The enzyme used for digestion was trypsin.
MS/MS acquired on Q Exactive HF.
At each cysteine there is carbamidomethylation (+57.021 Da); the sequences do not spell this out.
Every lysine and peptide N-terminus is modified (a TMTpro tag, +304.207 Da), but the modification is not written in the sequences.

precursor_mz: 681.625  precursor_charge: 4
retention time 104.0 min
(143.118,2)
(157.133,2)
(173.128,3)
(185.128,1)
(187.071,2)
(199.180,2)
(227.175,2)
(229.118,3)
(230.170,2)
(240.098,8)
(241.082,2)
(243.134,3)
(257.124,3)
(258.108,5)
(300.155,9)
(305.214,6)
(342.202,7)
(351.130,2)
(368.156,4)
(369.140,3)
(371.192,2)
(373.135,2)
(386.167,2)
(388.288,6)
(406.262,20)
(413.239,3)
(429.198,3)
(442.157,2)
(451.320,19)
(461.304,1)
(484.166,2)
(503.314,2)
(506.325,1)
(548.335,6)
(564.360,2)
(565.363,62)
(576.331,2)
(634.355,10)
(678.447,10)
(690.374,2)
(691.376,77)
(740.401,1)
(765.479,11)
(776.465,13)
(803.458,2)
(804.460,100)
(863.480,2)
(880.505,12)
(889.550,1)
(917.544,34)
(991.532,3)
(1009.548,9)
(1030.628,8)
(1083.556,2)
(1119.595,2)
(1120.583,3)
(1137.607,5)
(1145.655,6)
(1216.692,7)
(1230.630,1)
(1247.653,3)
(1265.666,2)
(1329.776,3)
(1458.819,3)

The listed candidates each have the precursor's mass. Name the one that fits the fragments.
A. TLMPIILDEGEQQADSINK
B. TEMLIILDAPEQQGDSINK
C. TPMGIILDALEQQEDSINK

The peptide is TPMGIILDALEQQEDSINK (C).

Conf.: almost certain, 99%
Peak assignments:
int. AL-CO 157.133
int. AL 185.128
int. DA 187.071
int. II-CO 199.180
int. II 227.175
int. LD 229.118
int. EQ-H2O 240.098
int. LE 243.134
int. QQ 257.124
int. EQ 258.108
int. LDA 300.155
cleaved tag 305.214
int. ILD 342.202
int. EQQ-H2O 368.156
int. LEQ 371.192
int. QED 373.135
int. EQQ 386.167
b(1) 406.262
int. ILDA 413.239
int. DALE 429.198
y(1) 451.320
b(2) 503.314
y(2)-NH3 548.335
y(2) 565.363
b(3) 634.355
y(3) 678.447
b(4) 691.376
y(4) 765.479
a(5) 776.465
b(5) 804.460
y(5)-NH3 863.480
y(5) 880.505
a(6) 889.550
b(6) 917.544
y(6)-H2O 991.532
y(6) 1009.548
b(7) 1030.628
y(7)-H2O 1119.595
y(7)-NH3 1120.583
y(7) 1137.607
b(8) 1145.655
b(9) 1216.692
y(8)-H2O 1247.653
y(8) 1265.666
b(10) 1329.776
b(11) 1458.819